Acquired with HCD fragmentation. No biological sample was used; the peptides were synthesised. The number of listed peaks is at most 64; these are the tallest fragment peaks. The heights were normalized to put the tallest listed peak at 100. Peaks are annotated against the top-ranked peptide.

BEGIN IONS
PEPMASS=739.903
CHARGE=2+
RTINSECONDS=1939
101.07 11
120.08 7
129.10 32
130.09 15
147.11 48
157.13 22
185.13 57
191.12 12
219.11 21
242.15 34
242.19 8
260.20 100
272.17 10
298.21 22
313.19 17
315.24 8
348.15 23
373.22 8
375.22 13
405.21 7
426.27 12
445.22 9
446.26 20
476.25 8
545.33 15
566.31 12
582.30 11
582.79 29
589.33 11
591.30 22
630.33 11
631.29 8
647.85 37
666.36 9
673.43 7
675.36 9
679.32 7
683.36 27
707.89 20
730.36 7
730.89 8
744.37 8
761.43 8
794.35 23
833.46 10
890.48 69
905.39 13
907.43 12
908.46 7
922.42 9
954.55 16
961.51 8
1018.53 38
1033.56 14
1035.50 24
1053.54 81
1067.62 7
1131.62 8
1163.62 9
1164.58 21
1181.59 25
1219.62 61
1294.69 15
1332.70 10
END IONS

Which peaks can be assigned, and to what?
101.07 -> immonium Q; 129.10 -> y1-H2O; 130.09 -> y1-NH3; 147.11 -> y1; 157.13 -> a2; 185.13 -> b2; 242.15 -> int LQ; 242.19 -> y2-H2O; 260.20 -> y2; 298.21 -> b3; 313.19 -> int ALQ; 375.22 -> y3; 405.21 -> int LQY; 426.27 -> b4; 446.26 -> y4; 476.25 -> int ALQY; 545.33 -> y5; 582.30 -> y10-H2O 2+; 582.79 -> y10-NH3 2+; 589.33 -> b5; 591.30 -> y10 2+; 647.85 -> y11 2+; 673.43 -> y6; 683.36 -> y12 2+; 730.89 -> p-H2O 2+; 833.46 -> y7; 890.48 -> y8; 1053.54 -> y9; 1164.58 -> y10-NH3; 1181.59 -> y10; 1219.62 -> b11; 1294.69 -> y11; 1332.70 -> b12

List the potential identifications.
LALQYGC[Carbamidomethyl]KVADIK 99%

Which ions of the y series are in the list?
y1, y2, y3, y4, y5, y6, y7, y8, y9, y10, y11 and y12.

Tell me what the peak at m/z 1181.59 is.
The peak at m/z 1181.59 is y10: the last 10 residues (QYGCKVADIK), charge 1+.

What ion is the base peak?
m/z 260.20 is assigned as y2, that is, the last 2 residues (IK), charge 1+.

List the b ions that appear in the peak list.
b2, b3, b4, b5, b11 and b12.